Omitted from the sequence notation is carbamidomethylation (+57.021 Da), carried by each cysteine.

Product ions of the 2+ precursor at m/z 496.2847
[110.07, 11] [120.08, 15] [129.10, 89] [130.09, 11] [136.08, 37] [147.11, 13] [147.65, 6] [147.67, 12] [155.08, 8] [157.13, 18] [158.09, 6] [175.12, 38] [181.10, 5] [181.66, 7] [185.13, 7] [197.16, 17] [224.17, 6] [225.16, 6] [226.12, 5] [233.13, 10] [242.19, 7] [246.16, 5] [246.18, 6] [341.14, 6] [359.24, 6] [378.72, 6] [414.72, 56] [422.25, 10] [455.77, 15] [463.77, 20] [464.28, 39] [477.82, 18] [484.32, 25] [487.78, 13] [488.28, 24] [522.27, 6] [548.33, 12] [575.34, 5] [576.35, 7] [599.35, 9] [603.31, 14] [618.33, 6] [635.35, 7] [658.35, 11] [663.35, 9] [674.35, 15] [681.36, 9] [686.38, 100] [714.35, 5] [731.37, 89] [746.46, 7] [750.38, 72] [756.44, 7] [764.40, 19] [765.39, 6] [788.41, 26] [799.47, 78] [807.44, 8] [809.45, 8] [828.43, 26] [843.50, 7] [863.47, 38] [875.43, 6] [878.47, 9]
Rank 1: KLSDLLM[Oxidation]R
Confidence in the match: 0.99
Calculated mass: 990.5532 Da; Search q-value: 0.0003; From protein: Iron-sulfur cluster assembly SufBD family protein Rv1461 (Rv1461, P9WFP7); Protein positions: 470-477; Observed mass: 990.555 Da; Residues the ladder does not order: L5-M7
Matched peaks: {"y1": 175.12, "y4": 548.33, "y5": 663.35, "y6": 750.38, "y7": 863.47, "b2": 242.19, "y1-NH3": 158.09, "y4-CH4SO": 484.32, "y5-CH4SO": 599.35, "y6-CH4SO": 686.38, "y7-CH4SO": 799.47, "b2-H2O": 224.17, "b2-NH3": 225.16, "prec-CH4SO(2+)": 464.28, "prec-NH3(2+)": 487.78}

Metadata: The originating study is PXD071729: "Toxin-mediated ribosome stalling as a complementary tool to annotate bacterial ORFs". The sample originates from Mycobacterium tuberculosis H37Rv. For digestion, trypsin was used. Measurements were performed with Orbitrap Eclipse as the instrument.